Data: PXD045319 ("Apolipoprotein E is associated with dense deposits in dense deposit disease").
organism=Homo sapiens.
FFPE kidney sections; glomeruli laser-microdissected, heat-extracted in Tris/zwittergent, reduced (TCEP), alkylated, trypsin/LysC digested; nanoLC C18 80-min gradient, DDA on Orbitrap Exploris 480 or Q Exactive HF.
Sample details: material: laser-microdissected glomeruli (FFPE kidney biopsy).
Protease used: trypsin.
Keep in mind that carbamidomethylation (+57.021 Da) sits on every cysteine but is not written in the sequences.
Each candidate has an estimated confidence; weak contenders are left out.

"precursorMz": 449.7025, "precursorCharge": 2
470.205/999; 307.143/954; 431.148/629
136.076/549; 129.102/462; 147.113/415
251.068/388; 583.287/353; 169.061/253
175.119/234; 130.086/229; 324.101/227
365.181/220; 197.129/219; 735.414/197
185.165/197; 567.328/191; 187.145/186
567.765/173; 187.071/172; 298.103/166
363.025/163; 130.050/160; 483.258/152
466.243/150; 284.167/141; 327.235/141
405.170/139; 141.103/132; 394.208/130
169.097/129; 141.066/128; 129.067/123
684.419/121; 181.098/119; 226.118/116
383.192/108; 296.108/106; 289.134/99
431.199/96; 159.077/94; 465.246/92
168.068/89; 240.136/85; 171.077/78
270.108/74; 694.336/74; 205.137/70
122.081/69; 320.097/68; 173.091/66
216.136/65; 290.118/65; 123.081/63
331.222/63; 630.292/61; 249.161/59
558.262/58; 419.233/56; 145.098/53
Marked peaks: y3 (470.205) | y2 (307.143) | imm Y (136.076) | y1-H2O (129.102) | y1 (147.113) | y4 (583.287) | b2-H2O (169.061) | y1-NH3 (130.086) | b2 (187.071) | b3-H2O (298.103) | y2-H2O (289.134) | a2 (159.077) | y2-NH3 (290.118)
Peptide candidates:
- EGEIYCK - 0.99
Modifications: only the fixed ones | Formula: C38H59N9O14S | Backbone bonds with an ion: 5 of 6 | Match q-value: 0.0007 | Protein: Cysteine and glycine-rich protein 2 (CSRP2, Q16527) | Protein positions: 162-168 | Organism: Homo sapiens | Neutral mass: 897.390 Da